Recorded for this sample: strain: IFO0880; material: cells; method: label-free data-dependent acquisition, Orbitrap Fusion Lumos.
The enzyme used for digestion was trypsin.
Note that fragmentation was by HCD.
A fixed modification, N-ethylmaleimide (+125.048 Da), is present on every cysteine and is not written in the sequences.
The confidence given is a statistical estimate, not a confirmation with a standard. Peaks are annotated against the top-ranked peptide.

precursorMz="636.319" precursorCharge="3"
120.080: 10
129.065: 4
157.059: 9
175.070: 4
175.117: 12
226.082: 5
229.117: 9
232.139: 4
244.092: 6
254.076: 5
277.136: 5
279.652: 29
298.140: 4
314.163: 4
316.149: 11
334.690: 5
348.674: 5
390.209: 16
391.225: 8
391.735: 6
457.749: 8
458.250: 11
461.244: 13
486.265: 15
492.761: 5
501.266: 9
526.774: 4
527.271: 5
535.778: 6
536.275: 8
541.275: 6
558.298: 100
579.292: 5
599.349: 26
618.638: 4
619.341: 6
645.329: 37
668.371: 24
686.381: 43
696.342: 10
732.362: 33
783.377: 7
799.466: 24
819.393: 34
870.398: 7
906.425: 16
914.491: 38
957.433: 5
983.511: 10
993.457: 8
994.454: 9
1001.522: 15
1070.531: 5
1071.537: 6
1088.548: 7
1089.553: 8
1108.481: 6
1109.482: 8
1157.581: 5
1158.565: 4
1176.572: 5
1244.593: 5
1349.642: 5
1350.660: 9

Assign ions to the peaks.
mz,ion
175.117,y1 +R
232.139,y2 +G
390.209,y4 +GT
461.244,y5 +A
558.298,y6 +P
279.652,y6++
645.329,y7 +S
732.362,y8 +S
819.393,y9 +S
906.425,y10 +S
993.457,y11 +S
1108.481,y12 +D
486.265,b4
599.349,b5 +L
686.381,b6 +S
799.466,b7 +L
914.491,b8 +D
457.749,b8++
1001.522,b9 +S
501.266,b9++
1088.548,b10 +S
1349.642,b13 +SSS
541.275,y6-NH3
314.163,y7-H2O++
668.371,b6-H2O
334.690,b6-H2O++
983.511,b9-H2O
1071.537,b10-NH3
535.778,b10-H2O++
1157.581,b11-H2O
1158.565,b11-NH3
579.292,b11-H2O++
129.065,int. AG
157.059,int. SS-H2O
175.070,int. SS
229.117,int. DL
298.140,int. DLS-H2O
316.149,int. DLS
536.275,b10-H2O++ iso1
994.454,y11 iso1
1089.553,b10 iso1
1109.482,y12 iso1

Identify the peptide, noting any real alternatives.
RLTDLSLDSSSSSPAGTGR [0.99]

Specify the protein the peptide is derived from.
Eukaryotic translation initiation factor 4E-4 (AAT19DRAFT_8595, A0A2T0AHN7, Rhodotorula toruloides), residues 305 to 323; the same sequence is also encoded elsewhere (other genes: 1).